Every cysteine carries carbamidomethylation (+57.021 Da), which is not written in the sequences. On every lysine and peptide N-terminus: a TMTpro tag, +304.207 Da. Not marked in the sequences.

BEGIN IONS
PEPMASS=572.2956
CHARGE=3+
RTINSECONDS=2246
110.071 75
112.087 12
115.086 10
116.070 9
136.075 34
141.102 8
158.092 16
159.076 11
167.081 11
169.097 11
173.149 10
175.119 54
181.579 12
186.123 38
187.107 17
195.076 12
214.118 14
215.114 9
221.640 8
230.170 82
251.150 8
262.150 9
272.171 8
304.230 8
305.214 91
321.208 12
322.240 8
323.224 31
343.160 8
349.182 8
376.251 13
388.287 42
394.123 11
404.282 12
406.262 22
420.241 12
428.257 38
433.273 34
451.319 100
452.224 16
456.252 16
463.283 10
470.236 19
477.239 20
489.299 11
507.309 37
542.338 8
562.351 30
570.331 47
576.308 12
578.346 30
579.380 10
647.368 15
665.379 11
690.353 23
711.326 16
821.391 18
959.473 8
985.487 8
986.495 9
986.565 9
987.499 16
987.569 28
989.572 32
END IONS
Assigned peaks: 112.09 -> imm. R-NH3, 158.09 -> y1-NH3, 175.12 -> y1, 262.15 -> y2, 305.21 -> cleaved tag, 349.18 -> y3, 406.26 -> b1, 477.24 -> y4, 489.30 -> b2-H2O, 507.31 -> b2, 576.31 -> y5, 578.35 -> b3, 647.37 -> b4-H2O, 665.38 -> b4, 690.35 -> y6, 821.39 -> y7
Possible identities: {"TTASTQMNVQSSR": "confident, 99%"}
Chemical formula: C62[13C]7H120N20[15N]2O26S
Share of listed intensity explained: 28%
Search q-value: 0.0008

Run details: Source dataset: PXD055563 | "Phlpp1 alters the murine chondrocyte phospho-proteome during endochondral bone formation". The origin of the sample is Mus musculus. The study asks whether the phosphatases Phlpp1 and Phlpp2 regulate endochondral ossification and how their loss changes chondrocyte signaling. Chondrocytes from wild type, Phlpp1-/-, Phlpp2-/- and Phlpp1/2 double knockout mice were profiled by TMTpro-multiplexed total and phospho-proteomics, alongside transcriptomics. Recorded for this sample: material: chondrocytes; extract: total protein (unenriched); fraction: 09. The peptides result from digestion with trypsin. The peptides were measured on Orbitrap Fusion Lumos.